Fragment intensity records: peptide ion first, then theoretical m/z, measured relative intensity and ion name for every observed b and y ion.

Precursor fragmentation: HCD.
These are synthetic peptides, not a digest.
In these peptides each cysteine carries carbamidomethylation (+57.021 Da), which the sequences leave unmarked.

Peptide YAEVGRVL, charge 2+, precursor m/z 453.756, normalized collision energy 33
<peaks>
productMz:132.102 intensity:30 id:y1+
productMz:231.170 intensity:30 id:y2+
productMz:235.108 intensity:400 id:b2+
productMz:364.150 intensity:100 id:b3+
productMz:387.271 intensity:20 id:y3+
productMz:444.293 intensity:460 id:y4+
productMz:543.361 intensity:590 id:y5+
productMz:672.404 intensity:1000 id:y6+
productMz:676.341 intensity:20 id:b6+
productMz:743.441 intensity:650 id:y7+
</peaks>

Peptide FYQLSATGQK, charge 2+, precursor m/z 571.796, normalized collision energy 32
<peaks>
productMz:147.113 intensity:80 id:y1+
productMz:275.171 intensity:60 id:y2+
productMz:296.158 intensity:30 id:y6++
productMz:311.139 intensity:400 id:b2+
productMz:332.193 intensity:270 id:y3+
productMz:416.730 intensity:30 id:y8++
productMz:433.241 intensity:330 id:y4+
productMz:439.198 intensity:310 id:b3+
productMz:498.261 intensity:30 id:y9++
productMz:504.278 intensity:280 id:y5+
productMz:552.282 intensity:30 id:b4+
productMz:591.310 intensity:980 id:y6+
productMz:704.394 intensity:1000 id:y7+
productMz:832.452 intensity:760 id:y8+
productMz:995.516 intensity:140 id:y9+
</peaks>

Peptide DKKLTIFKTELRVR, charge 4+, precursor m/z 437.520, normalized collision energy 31
<peaks>
productMz:175.119 intensity:170 id:y1+
productMz:244.129 intensity:50 id:b2+
productMz:272.190 intensity:380 id:y4++
productMz:274.187 intensity:20 id:y2+
productMz:293.682 intensity:10 id:b5++
productMz:301.191 intensity:20 id:y7+++
productMz:350.214 intensity:140 id:y8+++
productMz:372.224 intensity:30 id:b3+
productMz:387.235 intensity:360 id:y6++
productMz:387.908 intensity:30 id:y9+++
productMz:421.591 intensity:40 id:y10+++
productMz:430.288 intensity:10 id:y3+
productMz:451.283 intensity:620 id:y7++
productMz:459.286 intensity:60 id:y11+++
productMz:485.308 intensity:30 id:b4+
productMz:501.984 intensity:250 id:y12+++
productMz:524.817 intensity:1000 id:y8++
productMz:538.329 intensity:20 id:b9++
productMz:543.373 intensity:20 id:y4+
productMz:544.682 intensity:10 id:y13+++
productMz:581.359 intensity:180 id:y9++
productMz:586.356 intensity:60 id:b5+
productMz:602.850 intensity:20 id:b10++
productMz:631.883 intensity:230 id:y10++
productMz:688.425 intensity:130 id:y11++
productMz:752.472 intensity:20 id:y12++
productMz:773.463 intensity:20 id:y6+
productMz:846.508 intensity:10 id:b7+
</peaks>

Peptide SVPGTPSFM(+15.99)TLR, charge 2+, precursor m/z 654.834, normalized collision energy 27
<peaks>
productMz:187.108 intensity:30 id:b2+
productMz:434.223 intensity:60 id:y7++
productMz:484.747 intensity:30 id:y8++
productMz:561.784 intensity:1000 id:y10++
productMz:770.387 intensity:10 id:y6+
productMz:867.439 intensity:220 id:y7+
productMz:968.487 intensity:20 id:y8+
productMz:1025.508 intensity:40 id:y9+
productMz:1122.561 intensity:70 id:y10+
</peaks>

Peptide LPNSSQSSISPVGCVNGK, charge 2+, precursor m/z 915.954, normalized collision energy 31
<peaks>
productMz:147.113 intensity:44 id:y1+
productMz:204.134 intensity:177 id:y2+
productMz:211.144 intensity:132 id:b2+
productMz:318.177 intensity:397 id:y3+
productMz:325.187 intensity:103 id:b3+
productMz:412.219 intensity:147 id:b4+
productMz:417.246 intensity:177 id:y4+
productMz:499.251 intensity:74 id:b5+
productMz:577.276 intensity:118 id:y5+
productMz:627.310 intensity:206 id:b6+
productMz:634.298 intensity:588 id:y6+
productMz:714.342 intensity:103 id:b7+
productMz:733.366 intensity:59 id:y7+
productMz:801.374 intensity:147 id:b8+
productMz:830.419 intensity:956 id:y8+
productMz:859.412 intensity:471 id:y17++
productMz:914.458 intensity:162 id:b9+
productMz:917.451 intensity:1000 id:y9+
productMz:1001.490 intensity:147 id:b10+
productMz:1030.535 intensity:191 id:y10+
productMz:1117.567 intensity:279 id:y11+
productMz:1197.611 intensity:88 id:b12+
productMz:1204.599 intensity:412 id:y12+
productMz:1254.632 intensity:15 id:b13+
productMz:1332.658 intensity:103 id:y13+
productMz:1419.690 intensity:132 id:y14+
productMz:1506.722 intensity:88 id:y15+
productMz:1620.765 intensity:44 id:y16+
</peaks>

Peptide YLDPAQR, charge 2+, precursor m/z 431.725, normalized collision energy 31
<peaks>
productMz:175.119 intensity:40 id:y1+
productMz:236.137 intensity:50 id:y4++
productMz:277.155 intensity:60 id:b2+
productMz:303.178 intensity:20 id:y2+
productMz:374.215 intensity:40 id:y3+
productMz:392.182 intensity:20 id:b3+
productMz:471.267 intensity:1000 id:y4+
productMz:586.294 intensity:230 id:y5+
productMz:699.378 intensity:70 id:y6+
</peaks>